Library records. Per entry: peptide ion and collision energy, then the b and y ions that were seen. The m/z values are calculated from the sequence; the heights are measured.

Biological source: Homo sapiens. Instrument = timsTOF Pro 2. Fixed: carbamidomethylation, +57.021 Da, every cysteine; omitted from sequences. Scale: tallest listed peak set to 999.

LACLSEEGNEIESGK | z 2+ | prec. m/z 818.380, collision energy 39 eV
(147.113, 35) (y1);(204.134, 95) (y2);(291.166, 287) (y3);(345.159, 999) (b3);(420.209, 357) (y4);
(458.243, 264) (b4);(533.293, 245) (y5);(545.275, 335) (b5);(662.336, 148) (y6);(674.318, 270) (b6);
(776.378, 217) (y7);(803.360, 156) (b7);(833.400, 885) (y8);(860.382, 114) (b8);(962.443, 336) (y9);
(974.425, 54) (b9);(1091.485, 289) (y10);(1103.467, 106) (b10);(1178.517, 843) (y11);(1216.551, 85) (b11);
(1291.601, 140) (y12);(1345.594, 78) (b12);(1451.632, 53) (y13)

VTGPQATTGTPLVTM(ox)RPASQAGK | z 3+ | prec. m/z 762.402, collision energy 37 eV
(258.145, 388) (b3);(355.198, 306) (b4);(481.248, 259) (y9(2+));(483.256, 186) (b5);(490.262, 266) (y5);
(554.293, 211) (b6);(561.299, 278) (y6);(581.306, 437) (y11(2+));(655.341, 241) (b7);(658.352, 189) (y7);
(686.374, 586) (y13(2+));(736.898, 316) (y14(2+));(756.389, 457) (b8);(765.409, 380) (y15(2+));(813.410, 303) (b9);
(814.427, 211) (b16(2+));(814.453, 293) (y8);(815.933, 350) (y16(2+));(866.457, 999) (y17(2+));(898.472, 132) (b18(2+));
(901.975, 651) (y18(2+));(914.458, 306) (b10);(941.988, 375) (b19(2+));(961.488, 174) (y9);(966.004, 320) (y19(2+));
(1011.511, 450) (b11);(1014.531, 291) (y20(2+));(1043.042, 393) (y21(2+));(1062.536, 194) (y10);(1093.565, 169) (y22(2+));
(1161.604, 211) (y11)

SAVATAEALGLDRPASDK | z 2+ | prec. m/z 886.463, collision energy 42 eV
(329.182, 751) (b4);(349.172, 780) (y3);(430.230, 759) (b5);(517.262, 919) (y5);(630.309, 635) (b7);
(673.363, 759) (y6);(701.346, 401) (b8);(788.390, 656) (y7);(814.430, 817) (b9);(871.452, 678) (b10);
(901.474, 999) (y8);(958.495, 751) (y9);(1071.579, 627) (y10);(1271.659, 328) (y12);(1342.696, 496) (y13);
(1514.781, 423) (y15)

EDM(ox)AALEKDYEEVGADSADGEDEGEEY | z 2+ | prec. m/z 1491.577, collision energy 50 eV
(497.188, 333) (y4);(626.230, 673) (y5);(741.257, 588) (y6);(776.313, 999) (b7);(927.321, 881) (y8);
(1182.498, 816) (b10)

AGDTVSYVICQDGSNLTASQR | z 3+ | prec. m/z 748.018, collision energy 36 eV
(303.178, 501) (y2);(345.140, 599) (b4);(390.210, 547) (y3);(444.209, 295) (b5);(461.247, 318) (y4);
(531.241, 544) (b6);(562.294, 999) (y5);(588.784, 550) (y11(2+));(668.799, 521) (y12(2+));(675.378, 249) (y6);
(694.304, 416) (b7);(725.341, 655) (y13(2+));(789.421, 475) (y7);(793.373, 504) (b8);(856.407, 442) (y15(2+));
(876.453, 678) (y8);(899.923, 501) (y16(2+));(906.457, 291) (b9);(933.475, 488) (y9);(1048.502, 298) (y10);
(1176.560, 442) (y11)

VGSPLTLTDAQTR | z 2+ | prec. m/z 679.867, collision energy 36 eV
(244.129, 664) (b3);(341.182, 829) (b4);(404.225, 698) (y3);(454.266, 438) (b5);(475.262, 523) (y4);
(555.314, 504) (b6);(590.289, 999) (y5);(668.398, 679) (b7);(691.337, 599) (y6);(804.421, 938) (y7);
(905.469, 349) (y8);(1018.553, 462) (y9);(1115.605, 490) (y10);(1202.638, 448) (y11);(1259.659, 405) (y12)

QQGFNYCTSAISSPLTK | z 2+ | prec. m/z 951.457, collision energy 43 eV
(257.124, 461) (b2);(314.146, 464) (b3);(458.297, 999) (y4);(461.214, 580) (b4);(545.329, 436) (y5);
(632.361, 401) (y6);(738.321, 141) (b6);(745.445, 584) (y7);(816.483, 243) (y8);(898.351, 253) (b7);
(903.515, 204) (y9);(999.399, 246) (b8);(1004.562, 408) (y10);(1164.593, 461) (y11);(1441.699, 116) (y13)

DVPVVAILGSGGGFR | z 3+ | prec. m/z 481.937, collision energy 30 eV
(312.155, 827) (b3);(436.230, 333) (y4);(510.292, 999) (b5);(580.284, 408) (y6);(637.305, 994) (y7);
(694.413, 687) (b7);(750.389, 908) (y8);(864.519, 446) (b9);(934.510, 601) (y10)

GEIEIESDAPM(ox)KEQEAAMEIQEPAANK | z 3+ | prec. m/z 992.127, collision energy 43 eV
(332.193, 457) (y3);(429.198, 278) (b4);(500.259, 539) (y9(2+));(500.283, 599) (y5);(542.282, 386) (b5);
(629.325, 556) (y6);(671.325, 437) (b6);(757.384, 325) (y7);(758.357, 305) (b7);(787.356, 633) (b14(2+));
(851.877, 417) (b15(2+));(870.468, 393) (y8);(873.384, 335) (b8);(887.396, 999) (b16(2+));(922.915, 359) (b17(2+));
(944.421, 254) (b9);(988.435, 559) (b18(2+));(999.511, 220) (y9);(1015.980, 823) (y18(2+));(1052.956, 325) (b19(2+));
(1109.012, 268) (y20(2+));(1130.551, 460) (y10);(1152.528, 457) (y21(2+));(1201.588, 376) (y11);(1217.049, 342) (y22(2+));
(1238.049, 782) (b22(2+));(1272.625, 224) (y12);(1286.575, 264) (b23(2+));(1401.668, 250) (y13)

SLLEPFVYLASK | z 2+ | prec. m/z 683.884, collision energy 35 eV
(234.145, 631) (y2);(314.207, 835) (b3);(443.250, 641) (b4);(540.303, 999) (b5);(581.329, 716) (y5);
(680.398, 597) (y6);(827.466, 239) (y7);(924.519, 661) (y8);(1053.562, 383) (y9);(1166.646, 403) (y10)

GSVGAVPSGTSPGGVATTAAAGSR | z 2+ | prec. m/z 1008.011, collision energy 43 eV
(319.172, 395) (y3);(372.188, 999) (b5);(390.210, 255) (y4);(471.256, 467) (b6);(532.284, 311) (y6);
(633.331, 162) (y7);(805.416, 196) (y9);(813.410, 285) (b10);(900.442, 137) (b11);(1115.580, 249) (y13);
(1202.612, 215) (y14);(1281.643, 187) (b16);(1544.766, 215) (y18)

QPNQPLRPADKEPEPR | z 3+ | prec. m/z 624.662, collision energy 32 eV
(272.172, 689) (y2);(340.162, 509) (b3);(468.220, 624) (b4);(498.267, 460) (y4);(654.357, 699) (y11(2+));
(702.883, 395) (y12(2+));(755.405, 704) (y6);(766.913, 999) (y13(2+));(800.908, 874) (b14(2+))